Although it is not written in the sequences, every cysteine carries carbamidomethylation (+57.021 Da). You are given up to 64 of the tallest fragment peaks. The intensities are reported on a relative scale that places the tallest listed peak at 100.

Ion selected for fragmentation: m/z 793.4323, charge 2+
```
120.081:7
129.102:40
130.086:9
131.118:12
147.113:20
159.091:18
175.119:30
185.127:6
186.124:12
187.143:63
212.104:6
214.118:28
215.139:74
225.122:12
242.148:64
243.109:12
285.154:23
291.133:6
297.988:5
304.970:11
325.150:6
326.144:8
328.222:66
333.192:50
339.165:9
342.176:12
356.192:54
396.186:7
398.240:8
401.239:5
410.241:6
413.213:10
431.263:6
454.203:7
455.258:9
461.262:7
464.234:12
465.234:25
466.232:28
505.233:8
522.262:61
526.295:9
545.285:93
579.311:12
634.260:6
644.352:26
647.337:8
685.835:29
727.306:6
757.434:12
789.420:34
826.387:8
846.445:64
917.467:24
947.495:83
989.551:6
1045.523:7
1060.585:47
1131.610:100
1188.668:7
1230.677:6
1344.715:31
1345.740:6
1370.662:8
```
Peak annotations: 175.119 (y1), 185.127 (int AI), 186.124 (int NV-CO), 187.143 (int IT-CO), 214.118 (int NV), 215.139 (int IT), 225.122 (b2-NH3), 242.148 (b2), 243.109 (int QN), 285.154 (int NVA), 339.165 (b3-NH3), 342.176 (int QNV), 356.192 (b3), 398.240 (int NVAI), 413.213 (int QNVA), 455.258 (b4), 505.233 (y4-NH3), 522.262 (y4), 526.295 (b5), 789.420 (y7), 846.445 (y8), 947.495 (y9), 1060.585 (y10), 1131.610 (y11), 1230.677 (y12), 1344.715 (y13)
Interpretation: LQNVAITGPAVPYSR (99%)
Formula: C71H116N20O21; Bonds covered: 9 of 14; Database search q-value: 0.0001; From protein: E3 ubiquitin-protein ligase NEDD4 (Nedd4, P46935); Position in protein: 493-507; Taxon: Mus musculus; Measured neutral mass: 1584.850 Da; Order not shown by the fragments: L1-Q2, P9-V11, P12-S14

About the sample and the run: Source organism: Mus musculus. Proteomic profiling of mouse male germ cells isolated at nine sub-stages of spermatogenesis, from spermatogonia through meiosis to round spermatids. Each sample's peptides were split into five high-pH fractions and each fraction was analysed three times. Sample conditions: material: male germ cells; fraction: fraction 5. The proteins were cleaved with trypsin. Run on Q Exactive HF, fragmented with HCD.